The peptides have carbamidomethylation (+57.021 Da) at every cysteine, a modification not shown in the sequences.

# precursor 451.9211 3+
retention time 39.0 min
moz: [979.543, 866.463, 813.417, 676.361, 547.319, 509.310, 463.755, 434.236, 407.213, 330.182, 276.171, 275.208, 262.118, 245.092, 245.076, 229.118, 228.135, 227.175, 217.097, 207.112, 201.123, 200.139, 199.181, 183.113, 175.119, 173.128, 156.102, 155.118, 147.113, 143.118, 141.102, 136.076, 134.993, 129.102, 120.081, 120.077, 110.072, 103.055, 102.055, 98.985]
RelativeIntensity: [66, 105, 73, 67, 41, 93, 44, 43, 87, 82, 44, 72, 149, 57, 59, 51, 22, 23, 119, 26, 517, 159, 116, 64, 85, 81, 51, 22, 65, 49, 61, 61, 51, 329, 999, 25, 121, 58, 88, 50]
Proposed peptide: FNIIDEISFKK (near certain)
Modifications: none
Share of listed intensity explained: 46%
Cleavages seen: 6 of 10
Order not fixed by the main ion series: F1-N2, D5-I7, S8-F9
Assigned peaks: 147.113 y1 | 275.208 y2 | 509.310 y4 | 866.463 y7 | 979.543 y8 | 262.118 b2 | 129.102 y1-H2O | 245.092 b2-NH3 | 102.055 Imm-E | 120.081 Imm-F

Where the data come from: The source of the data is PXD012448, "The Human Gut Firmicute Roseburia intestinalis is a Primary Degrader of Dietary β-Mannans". Biological source: Roseburia intestinalis L1-82. Sample details: strain: L1-82; genome: PRJNA30005; medium: YCFA with 0.5% acetylated galactoglucomannan; time: mid-exponential phase. The enzyme used for digestion was trypsin. Instrument: Q Exactive (fragmentation by HCD).